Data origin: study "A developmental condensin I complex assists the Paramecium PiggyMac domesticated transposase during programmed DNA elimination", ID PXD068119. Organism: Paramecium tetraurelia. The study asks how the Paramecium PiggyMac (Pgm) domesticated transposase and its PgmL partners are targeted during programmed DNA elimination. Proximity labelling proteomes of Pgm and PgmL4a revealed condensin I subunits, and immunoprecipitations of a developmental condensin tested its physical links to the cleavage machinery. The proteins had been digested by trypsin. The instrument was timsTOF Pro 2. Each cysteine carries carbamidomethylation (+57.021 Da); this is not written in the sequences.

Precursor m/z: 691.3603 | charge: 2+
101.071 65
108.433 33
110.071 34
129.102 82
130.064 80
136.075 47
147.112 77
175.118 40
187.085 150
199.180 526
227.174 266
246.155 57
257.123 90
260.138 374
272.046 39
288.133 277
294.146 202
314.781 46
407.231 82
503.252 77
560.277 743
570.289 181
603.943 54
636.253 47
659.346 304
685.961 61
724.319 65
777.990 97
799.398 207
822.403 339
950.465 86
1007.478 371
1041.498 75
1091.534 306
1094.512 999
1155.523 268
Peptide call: ILNNQTQYLM[+15.9949]K, firm, 99%
Modifications: oxidation on M10; Molecular formula: C60H100N16O19S; Calculated monoisotopic mass: 1380.7071 Da; Precursor error: -0.8 ppm; Intensity explained: 26%; Backbone bonds with an ion: 7 of 10; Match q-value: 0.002; Source protein: Chromo domain-containing protein (GSPATT00003624001, A0E644); Position in protein: 25-35; Protein's organism: Paramecium tetraurelia; Neutral mass: 1380.706 Da; Order not fixed by the main ion series: N4-Q5, T6-Q7
Fragment assignments: imm. Q 101.071, y1-H2O 129.102, imm. Y 136.075, y1 147.112, a2 199.180, b2 227.174, y2 294.146, y3 407.231, y4 570.289, y6 799.398, y8 1041.498